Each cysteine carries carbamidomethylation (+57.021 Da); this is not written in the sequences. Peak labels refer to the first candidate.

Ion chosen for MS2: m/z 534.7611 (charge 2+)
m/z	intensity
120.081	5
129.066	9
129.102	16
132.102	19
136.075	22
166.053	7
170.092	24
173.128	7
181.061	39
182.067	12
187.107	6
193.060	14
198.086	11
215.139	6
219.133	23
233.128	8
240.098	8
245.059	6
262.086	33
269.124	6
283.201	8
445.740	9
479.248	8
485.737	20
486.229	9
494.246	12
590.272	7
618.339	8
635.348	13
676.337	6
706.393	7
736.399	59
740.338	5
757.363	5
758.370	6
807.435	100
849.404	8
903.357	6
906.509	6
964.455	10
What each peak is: y1 (132.102) | immonium Y (136.075) | b2-CH4SO (198.086) | y2 (219.133) | b2-NH3 (245.059) | b2 (262.086) | b3-CH4SO (269.124) | y4 (479.248) | b5 (590.272) | y5 (635.348) | y6 (736.399) | y7 (807.435)
Assignment: NM(+15.99)ATRPYSI (very high, 99%)
Formula: C45H73N13O15S; Monoisotopic mass: 1067.5070 Da; Precursor error: +0.6 ppm; Intensity explained: 52%; Protein's organism: Homo sapiens; Residues the ladder does not order: N1-M2, P6-Y7

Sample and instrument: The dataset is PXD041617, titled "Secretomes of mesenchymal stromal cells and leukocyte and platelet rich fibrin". Organism of origin: Homo sapiens. Experimental condition: material: L-PRF conditioned medium; extract: conditioned medium, 3 kDa ultrafiltration. Enzyme used for proteolysis: trypsin. Instrument and fragmentation method: LTQ Orbitrap Elite, HCD.